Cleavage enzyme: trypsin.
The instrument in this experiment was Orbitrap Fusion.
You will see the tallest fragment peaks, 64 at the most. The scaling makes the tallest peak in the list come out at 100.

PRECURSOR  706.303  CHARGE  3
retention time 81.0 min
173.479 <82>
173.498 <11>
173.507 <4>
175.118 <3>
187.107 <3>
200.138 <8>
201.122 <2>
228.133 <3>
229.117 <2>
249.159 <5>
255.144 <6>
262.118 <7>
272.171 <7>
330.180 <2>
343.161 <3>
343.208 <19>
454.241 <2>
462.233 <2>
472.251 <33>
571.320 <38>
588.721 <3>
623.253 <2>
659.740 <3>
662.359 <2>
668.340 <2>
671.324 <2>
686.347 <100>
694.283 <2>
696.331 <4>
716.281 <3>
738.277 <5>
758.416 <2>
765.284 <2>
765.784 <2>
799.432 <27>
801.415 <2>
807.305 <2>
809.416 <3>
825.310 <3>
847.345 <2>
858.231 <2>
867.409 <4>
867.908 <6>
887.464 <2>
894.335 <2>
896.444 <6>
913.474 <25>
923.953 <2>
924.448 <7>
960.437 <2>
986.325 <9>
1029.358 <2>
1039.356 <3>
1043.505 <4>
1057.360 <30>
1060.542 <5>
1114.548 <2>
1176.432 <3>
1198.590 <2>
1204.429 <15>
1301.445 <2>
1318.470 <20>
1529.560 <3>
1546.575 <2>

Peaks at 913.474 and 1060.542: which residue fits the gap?
The gap is 147.068, which matches phenylalanine (F), residue mass 147.068.

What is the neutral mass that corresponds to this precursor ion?
Evaluating 3 × (m/z − 1.00728) gives 2115.887 Da.

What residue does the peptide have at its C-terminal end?
It is arginine (R).

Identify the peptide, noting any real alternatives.
AKDFC[+58.0055]DSC[+58.0055]AFNIDVEAPR
Certainty: 0.99

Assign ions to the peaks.
175.118: y1, 200.138: b2, 201.122: int(ID-CO), 228.133: int(NI), 229.117: int(ID), 255.144: y2-NH3, 262.118: int(FN), 272.171: y2, 343.161: int(NID), 343.208: y3, 454.241: y4-H2O, 462.233: b4, 472.251: y4, 571.320: y5, 623.253: b5, 659.740: b11(2+), 668.340: y6-H2O, 686.347: y6, 716.281: b12(2+), 738.277: b6, 765.284: b13-NH3(2+), 765.784: b13-NH3(2+) isotope, 799.432: y7, 807.305: b7-H2O, 825.310: b7, 896.444: y8-NH3, 913.474: y8, 986.325: b8, 1029.358: a9, 1039.356: b9-H2O, 1057.360: b9, 1060.542: y9, 1114.548: y10-NH3, 1176.432: a10, 1204.429: b10, 1301.445: b11-NH3, 1318.470: b11, 1529.560: b13-NH3, 1546.575: b13

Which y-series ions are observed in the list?
y1, y2, y3, y4, y5, y6, y7, y8 and y9.

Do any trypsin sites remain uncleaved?
Missed cleavages: 1; C-terminal to K2.

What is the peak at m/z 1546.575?
m/z 1546.575 is assigned as b13, that is, the first 13 residues (AKDFCDSCAFNID), charge 1+.